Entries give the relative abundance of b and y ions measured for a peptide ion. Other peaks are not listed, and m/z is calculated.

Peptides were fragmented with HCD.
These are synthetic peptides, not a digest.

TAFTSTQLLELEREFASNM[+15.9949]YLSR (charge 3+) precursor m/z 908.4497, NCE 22
x=173.0921, height=54, ion=b2;
x=175.1190, height=4, ion=y1;
x=262.1510, height=10, ion=y2;
x=320.1605, height=40, ion=b3;
x=375.2350, height=2, ion=y3;
x=400.1920, height=2, ion=y6(2+);
x=421.2082, height=26, ion=b4;
x=479.2266, height=2, ion=y8(2+);
x=508.2402, height=6, ion=b5;
x=538.2984, height=4, ion=y4;
x=552.7607, height=2, ion=y9(2+);
x=609.2878, height=2, ion=b6;
x=685.3338, height=3, ion=y5;
x=695.3326, height=14, ion=y11(2+);
x=737.3464, height=5, ion=b7;
x=745.8961, height=5, ion=b13(2+);
x=759.8539, height=14, ion=y12(2+);
x=799.3767, height=8, ion=y6;
x=810.4174, height=12, ion=b14(2+);
x=816.3959, height=18, ion=y13(2+);
x=850.4305, height=12, ion=b8;
x=880.9172, height=42, ion=y14(2+);
x=883.9516, height=9, ion=b15(2+);
x=886.4088, height=27, ion=y7;
x=919.4702, height=15, ion=b16(2+);
x=937.4593, height=42, ion=y15(2+);
x=957.4459, height=21, ion=y8;
x=962.9862, height=3, ion=b17(2+);
x=963.5146, height=9, ion=b9;
x=994.0013, height=31, ion=y16(2+);
x=1058.0306, height=28, ion=y17(2+);
x=1092.5571, height=5, ion=b10;
x=1093.5254, height=7, ion=b19(2+);
x=1104.5143, height=3, ion=y9;
x=1108.5544, height=36, ion=y18(2+);
x=1152.0704, height=79, ion=y19(2+);
x=1202.5942, height=100, ion=y20(2+);
x=1231.5990, height=4, ion=b21(2+);
x=1233.5569, height=3, ion=y10;
x=1276.1285, height=73, ion=y21(2+);
x=1311.6471, height=3, ion=y22(2+);
x=1334.6838, height=4, ion=b12

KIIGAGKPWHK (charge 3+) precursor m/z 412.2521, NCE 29
x=147.1128, height=27, ion=y1;
x=242.1863, height=12, ion=b2;
x=334.7263, height=1, ion=b7(2+);
x=348.2030, height=3, ion=y5(2+);
x=355.2704, height=9, ion=b3;
x=376.7137, height=5, ion=y6(2+);
x=383.2527, height=2, ion=b8(2+);
x=440.7430, height=67, ion=y8(2+);
x=470.2510, height=13, ion=y3;
x=476.2924, height=1, ion=b9(2+);
x=483.3289, height=8, ion=b5;
x=497.2851, height=96, ion=y9(2+);
x=540.3504, height=14, ion=b6;
x=544.8218, height=15, ion=b10(2+);
x=553.8271, height=51, ion=y10(2+);
x=567.3038, height=100, ion=y4;
x=668.4454, height=6, ion=b7;
x=695.3987, height=3, ion=y5;
x=752.4202, height=14, ion=y6;
x=823.4573, height=6, ion=y7;
x=880.4788, height=39, ion=y8;
x=951.5775, height=1, ion=b9;
x=993.5629, height=3, ion=y9

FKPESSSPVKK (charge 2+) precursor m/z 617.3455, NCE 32
x=147.1128, height=4, ion=y1;
x=275.2078, height=3, ion=y2;
x=276.1707, height=28, ion=b2;
x=431.2375, height=2, ion=y8(2+);
x=471.3289, height=6, ion=y4;
x=479.7638, height=47, ion=y9(2+);
x=543.8113, height=6, ion=y10(2+);
x=558.3610, height=2, ion=y5;
x=645.3930, height=2, ion=y6;
x=732.4250, height=9, ion=y7;
x=763.3621, height=1, ion=b7;
x=861.4677, height=4, ion=y8;
x=958.5204, height=100, ion=y9;
x=1087.5782, height=1, ion=b10

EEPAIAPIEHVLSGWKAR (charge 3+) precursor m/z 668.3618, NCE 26
x=175.1190, height=2, ion=y1;
x=246.1561, height=1, ion=y2;
x=259.0925, height=20, ion=b2;
x=427.1823, height=3, ion=b4;
x=458.7718, height=1, ion=y8(2+);
x=527.3013, height=3, ion=y9(2+);
x=540.2664, height=3, ion=b5;
x=591.8226, height=1, ion=y10(2+);
x=611.3035, height=1, ion=b6;
x=617.3518, height=4, ion=y5;
x=648.3646, height=2, ion=y11(2+);
x=696.8909, height=85, ion=y12(2+);
x=704.3839, height=6, ion=y6;
x=732.4095, height=100, ion=y13(2+);
x=788.9515, height=45, ion=y14(2+);
x=815.4172, height=5, ion=b15(2+);
x=817.4679, height=10, ion=y7;
x=824.4701, height=24, ion=y15(2+);
x=872.9965, height=72, ion=y16(2+);
x=916.5363, height=4, ion=y8;
x=1053.5952, height=3, ion=y9;
x=1392.7747, height=3, ion=y12